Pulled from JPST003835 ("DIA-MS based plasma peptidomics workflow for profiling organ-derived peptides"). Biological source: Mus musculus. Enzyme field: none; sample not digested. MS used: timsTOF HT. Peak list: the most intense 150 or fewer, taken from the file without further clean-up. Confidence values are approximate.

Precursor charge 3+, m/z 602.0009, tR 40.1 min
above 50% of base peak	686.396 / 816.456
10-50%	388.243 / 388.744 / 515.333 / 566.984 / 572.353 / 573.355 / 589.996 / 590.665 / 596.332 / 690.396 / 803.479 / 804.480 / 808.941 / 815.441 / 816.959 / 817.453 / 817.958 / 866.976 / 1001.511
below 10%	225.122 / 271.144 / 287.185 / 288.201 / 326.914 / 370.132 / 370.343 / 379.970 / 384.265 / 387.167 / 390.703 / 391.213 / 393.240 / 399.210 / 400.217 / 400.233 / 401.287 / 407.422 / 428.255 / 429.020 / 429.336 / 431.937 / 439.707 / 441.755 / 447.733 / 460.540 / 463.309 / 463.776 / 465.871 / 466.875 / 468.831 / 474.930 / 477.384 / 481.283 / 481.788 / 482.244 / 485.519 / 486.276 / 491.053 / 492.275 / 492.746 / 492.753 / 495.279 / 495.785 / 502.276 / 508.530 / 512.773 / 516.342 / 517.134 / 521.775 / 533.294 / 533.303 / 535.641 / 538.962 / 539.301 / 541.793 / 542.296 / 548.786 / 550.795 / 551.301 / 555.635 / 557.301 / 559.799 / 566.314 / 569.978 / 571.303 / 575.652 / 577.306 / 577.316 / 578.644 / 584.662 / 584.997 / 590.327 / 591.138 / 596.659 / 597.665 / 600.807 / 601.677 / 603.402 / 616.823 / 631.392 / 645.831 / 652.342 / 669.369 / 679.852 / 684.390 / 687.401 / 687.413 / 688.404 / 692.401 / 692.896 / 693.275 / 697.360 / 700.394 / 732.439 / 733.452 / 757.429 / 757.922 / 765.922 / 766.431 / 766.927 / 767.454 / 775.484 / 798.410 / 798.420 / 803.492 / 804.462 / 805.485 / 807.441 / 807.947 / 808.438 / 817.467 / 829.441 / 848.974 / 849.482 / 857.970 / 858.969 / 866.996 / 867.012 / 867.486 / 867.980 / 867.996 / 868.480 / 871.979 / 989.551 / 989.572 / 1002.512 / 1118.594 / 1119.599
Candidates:
* ATTFRLLWENGNLLR 99%
Chemical formula: C82H130N24O22
Calculated mass: 1802.9792 Da
Precursor error: +1.0 ppm
Share of listed intensity explained: 55%
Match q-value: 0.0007
Source protein: Complement C3 (C3, P01027)
Location: 1306-1320
Organism: Mus musculus
Order taken from the database: L14-R15
Peak annotations: 686.396 is y6, 816.456 is y13++, 816.959 is y13++ M+1, 815.441 is y7, 572.353 is y5, 690.396 is b6, 803.479 is b7, 515.333 is y4, 804.480 is b7 M+1, 573.355 is y5 M+1, 866.976 is y14++, 1001.511 is y8, 596.332 is p-NH3+++, 495.279 is b8++, 807.947 is y13-NH3++, 495.785 is b8++ M+1, 775.484 is a7, 766.431 is y12++ M+1, 288.201 is y2, 492.746 is y8-NH3++, 687.401 is y6 M+1, 577.306 is b5, 805.485 is b7 M+2, 989.551 is b8, 393.240 is b7-H2O++, 798.410 is y7-NH3, 542.296 is LLWE internal, 765.922 is y12++, 401.287 is y3, 766.927 is y12++ M+2, 486.276 is b8-H2O++, 559.799 is b9++, 669.369 is y6-NH3, 548.786 is y9-H2O++, 688.404 is y6 M+2, 757.429 is y12-NH3++, 550.795 is b9-H2O++, 692.896 is y11++ M+1, 807.441 is y13-H2O++, 1002.512 is y8 M+1, 857.970 is y14-H2O++, 616.823 is b10++, 1118.594 is b9, 551.301 is b9-H2O++ M+1, 384.265 is y3-NH3, 817.467 is y13++ M+2, 692.401 is y11++, 399.210 is y7-H2O++